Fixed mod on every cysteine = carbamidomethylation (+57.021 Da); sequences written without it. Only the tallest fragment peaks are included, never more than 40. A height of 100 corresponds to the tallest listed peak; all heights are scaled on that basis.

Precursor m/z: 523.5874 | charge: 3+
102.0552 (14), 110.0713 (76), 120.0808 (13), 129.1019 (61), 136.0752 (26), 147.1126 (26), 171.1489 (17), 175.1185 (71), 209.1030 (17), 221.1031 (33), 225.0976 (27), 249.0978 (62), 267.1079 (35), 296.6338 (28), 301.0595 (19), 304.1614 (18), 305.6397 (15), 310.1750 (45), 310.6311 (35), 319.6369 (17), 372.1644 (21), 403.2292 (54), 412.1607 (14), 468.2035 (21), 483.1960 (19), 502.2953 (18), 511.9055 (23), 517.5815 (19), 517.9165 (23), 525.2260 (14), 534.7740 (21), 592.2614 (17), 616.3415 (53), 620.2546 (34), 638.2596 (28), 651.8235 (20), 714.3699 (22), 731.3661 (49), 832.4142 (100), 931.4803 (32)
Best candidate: EHYAHVTDNVVER (99%)
PTMs: none | Elemental formula: C67H101N21O23 | Mass error: +1.6 ppm | Matched intensity: 70% | Cleavages seen: 10 of 12 | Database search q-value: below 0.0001 | From protein: 1-phosphatidylinositol-3-phosphate 5-kinase (AXG93_4324s1170, A0A176VZV8) | Location: 1550-1562 | Observed mass: 1567.740 Da | Residues whose order the peaks leave open: E1-H2, Y3-A4
Identified fragments: a1 102.0552, imm H 110.0713, imm Y 136.0752, y1 175.1185, internal AH 209.1030, b2-18 249.0978, b2 267.1079, y2 304.1614, b5-18^2+ 310.6311, b5^2+ 319.6369, internal HYA 372.1644, y3 403.2292, b3-18 412.1607, b8-18^2+ 468.2035, b4-18 483.1960, y4 502.2953, p-18^3+ 517.5815, p-18^3+ isotope 517.9165, b9-18^2+ 525.2260, y9^2+ 534.7740, y5 616.3415, b5-18 620.2546, y11^2+ 651.8235, y6 731.3661, y7 832.4142, y8 931.4803

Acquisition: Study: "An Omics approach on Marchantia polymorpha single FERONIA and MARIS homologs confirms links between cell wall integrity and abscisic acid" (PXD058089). The sample derives from Marchantia polymorpha. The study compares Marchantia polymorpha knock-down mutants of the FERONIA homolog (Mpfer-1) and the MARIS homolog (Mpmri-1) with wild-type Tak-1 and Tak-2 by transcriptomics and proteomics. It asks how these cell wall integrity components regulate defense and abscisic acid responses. Digested with trypsin. Instrument used: Q Exactive Plus. Fragmentation used: HCD.